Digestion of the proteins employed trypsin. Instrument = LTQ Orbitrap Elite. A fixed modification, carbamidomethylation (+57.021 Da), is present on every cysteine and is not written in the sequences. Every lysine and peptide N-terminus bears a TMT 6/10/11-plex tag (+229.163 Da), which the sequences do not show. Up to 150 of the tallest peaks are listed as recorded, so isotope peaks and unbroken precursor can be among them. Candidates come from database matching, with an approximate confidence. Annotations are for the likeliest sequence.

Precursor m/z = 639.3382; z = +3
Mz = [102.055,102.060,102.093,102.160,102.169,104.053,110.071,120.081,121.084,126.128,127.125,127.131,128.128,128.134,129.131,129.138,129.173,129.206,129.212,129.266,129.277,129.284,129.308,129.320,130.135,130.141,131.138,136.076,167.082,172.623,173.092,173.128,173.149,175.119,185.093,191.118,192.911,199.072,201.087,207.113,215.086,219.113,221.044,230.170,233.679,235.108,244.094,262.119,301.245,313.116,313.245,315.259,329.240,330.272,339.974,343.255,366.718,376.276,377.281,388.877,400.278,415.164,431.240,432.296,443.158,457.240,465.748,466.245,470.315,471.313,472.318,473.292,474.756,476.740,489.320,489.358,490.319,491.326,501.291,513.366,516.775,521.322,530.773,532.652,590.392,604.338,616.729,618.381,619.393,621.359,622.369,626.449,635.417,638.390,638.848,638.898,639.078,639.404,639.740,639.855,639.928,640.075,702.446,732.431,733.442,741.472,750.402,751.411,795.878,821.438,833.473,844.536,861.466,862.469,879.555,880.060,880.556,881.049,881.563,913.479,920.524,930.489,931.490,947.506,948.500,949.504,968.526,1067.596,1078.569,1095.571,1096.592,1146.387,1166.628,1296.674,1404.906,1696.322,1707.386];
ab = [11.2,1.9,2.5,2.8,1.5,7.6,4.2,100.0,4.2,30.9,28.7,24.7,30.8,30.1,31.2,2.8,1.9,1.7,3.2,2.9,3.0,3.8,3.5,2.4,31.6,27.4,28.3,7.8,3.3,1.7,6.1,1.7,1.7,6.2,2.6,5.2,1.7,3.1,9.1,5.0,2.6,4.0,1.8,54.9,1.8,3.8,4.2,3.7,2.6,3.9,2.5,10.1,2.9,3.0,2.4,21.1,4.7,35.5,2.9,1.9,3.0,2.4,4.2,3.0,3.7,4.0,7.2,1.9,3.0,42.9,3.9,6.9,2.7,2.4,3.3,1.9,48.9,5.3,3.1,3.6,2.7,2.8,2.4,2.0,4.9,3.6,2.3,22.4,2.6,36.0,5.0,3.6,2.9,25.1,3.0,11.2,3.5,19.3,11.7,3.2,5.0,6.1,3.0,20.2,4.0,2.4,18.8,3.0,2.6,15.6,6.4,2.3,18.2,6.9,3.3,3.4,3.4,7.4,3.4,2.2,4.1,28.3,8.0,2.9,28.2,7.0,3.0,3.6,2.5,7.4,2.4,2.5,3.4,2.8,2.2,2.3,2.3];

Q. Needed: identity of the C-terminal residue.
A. The residue is lysine (K).

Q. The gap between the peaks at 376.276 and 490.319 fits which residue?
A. A gap of 114.043 fits asparagine (N), residue mass 114.043.

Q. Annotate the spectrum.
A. 102.055 is imm(E), 104.053 is imm(M), 120.081 is imm(F), 121.084 is imm(F)+i, 126.128 is reporter, 127.125 is reporter, 127.131 is reporter, 128.128 is reporter, 128.134 is reporter, 129.131 is reporter, 129.138 is reporter, 130.135 is reporter, 130.141 is reporter, 131.138 is reporter, 173.092 is internal AE-CO, 191.118 is internal FA-CO, 201.087 is internal AE, 207.113 is internal SF-CO, 219.113 is internal FA, 230.170 is tag ion, 235.108 is internal SF, 244.094 is internal NE, 262.119 is internal FN, 315.259 is a1, 343.255 is b1, 376.276 is y1, 377.281 is y1+i, 471.313 is b2, 472.318 is b2+i, 473.292 is y2-NH3, 490.319 is y2, 491.326 is y2+i, 590.392 is a3, 604.338 is y3-NH3, 618.381 is b3, 621.359 is y3, 732.431 is b4, 750.402 is y4, 751.411 is y4+i, 821.438 is y5, 833.473 is a5, 861.466 is b5, 862.469 is b5+i, 930.489 is b6-H2O, 931.490 is b6-H2O+i, 948.500 is b6, 949.504 is b6+i, 1095.571 is b7

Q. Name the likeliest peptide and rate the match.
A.
1) IQFNESFAEMNK (near certain)

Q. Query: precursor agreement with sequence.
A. A theoretical m/z of 639.3378 puts the error at +0.6 ppm.

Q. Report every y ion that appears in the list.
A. y1, y2, y3, y4 and y5.